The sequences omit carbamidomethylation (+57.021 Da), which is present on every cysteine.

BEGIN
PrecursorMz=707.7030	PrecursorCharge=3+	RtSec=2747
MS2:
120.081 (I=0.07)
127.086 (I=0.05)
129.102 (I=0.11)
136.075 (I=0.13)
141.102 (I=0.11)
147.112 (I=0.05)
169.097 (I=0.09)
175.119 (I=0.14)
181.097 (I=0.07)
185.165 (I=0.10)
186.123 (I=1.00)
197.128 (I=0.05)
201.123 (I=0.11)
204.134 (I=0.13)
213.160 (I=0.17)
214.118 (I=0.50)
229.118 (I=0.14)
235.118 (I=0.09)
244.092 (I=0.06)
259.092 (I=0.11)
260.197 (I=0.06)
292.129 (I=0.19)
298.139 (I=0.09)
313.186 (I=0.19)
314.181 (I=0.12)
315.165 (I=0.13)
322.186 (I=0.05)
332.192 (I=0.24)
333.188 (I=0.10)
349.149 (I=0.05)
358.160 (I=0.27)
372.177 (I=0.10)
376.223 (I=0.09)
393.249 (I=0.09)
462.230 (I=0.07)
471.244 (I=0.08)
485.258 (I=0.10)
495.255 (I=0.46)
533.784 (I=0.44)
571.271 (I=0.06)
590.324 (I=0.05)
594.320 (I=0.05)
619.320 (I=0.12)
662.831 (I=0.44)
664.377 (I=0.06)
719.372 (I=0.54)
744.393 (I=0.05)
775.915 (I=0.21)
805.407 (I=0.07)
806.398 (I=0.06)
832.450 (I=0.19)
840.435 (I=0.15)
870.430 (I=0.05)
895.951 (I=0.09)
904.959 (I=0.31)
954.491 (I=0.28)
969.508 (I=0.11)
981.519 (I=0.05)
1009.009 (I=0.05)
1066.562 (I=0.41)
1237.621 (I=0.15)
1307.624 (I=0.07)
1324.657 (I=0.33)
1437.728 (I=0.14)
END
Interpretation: NVVEELLSGNPHIEKESAR (firm, 99%)
Modified residues: none | Formula: C90H149N27O32 | Share of listed intensity explained: 69% | Bonds covered: 15 of 18 | Protein's organism: Homo sapiens | Neutral mass: 2120.087 Da
Annotated peaks: {"175.119": "y1", "186.123": "a2", "201.123": "internal LS", "214.118": "b2", "229.118": "internal VE", "235.118": "internal PH", "259.092": "internal EE", "313.186": "b3", "333.188": "y3", "358.160": "internal VEE", "372.177": "internal EEL", "462.230": "y4", "471.244": "internal VEEL", "485.258": "y8++", "533.784": "y9++", "571.271": "b5", "590.324": "y5", "619.320": "y11++", "662.831": "y12++", "719.372": "y6", "775.915": "y14++", "832.450": "y7", "840.435": "y15++", "895.951": "y16-H2O++", "904.959": "y16++", "954.491": "y17++", "969.508": "y8", "1066.562": "y9", "1237.621": "y11", "1307.624": "y12-NH3", "1324.657": "y12", "1437.728": "y13"}

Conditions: The sample was prepared from Homo sapiens. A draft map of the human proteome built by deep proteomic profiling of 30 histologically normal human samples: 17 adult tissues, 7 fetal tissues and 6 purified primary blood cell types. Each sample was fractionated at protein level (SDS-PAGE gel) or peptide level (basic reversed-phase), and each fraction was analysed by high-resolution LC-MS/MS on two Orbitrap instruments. Conditions of this sample: clinical group: histologically normal; time: fetal; material: testis; extract: basic reversed-phase peptide fractionation; method: basic reversed-phase fractionation, LTQ Orbitrap Elite; fraction: 09. Proteins were cut into peptides with trypsin. Fragmented by HCD.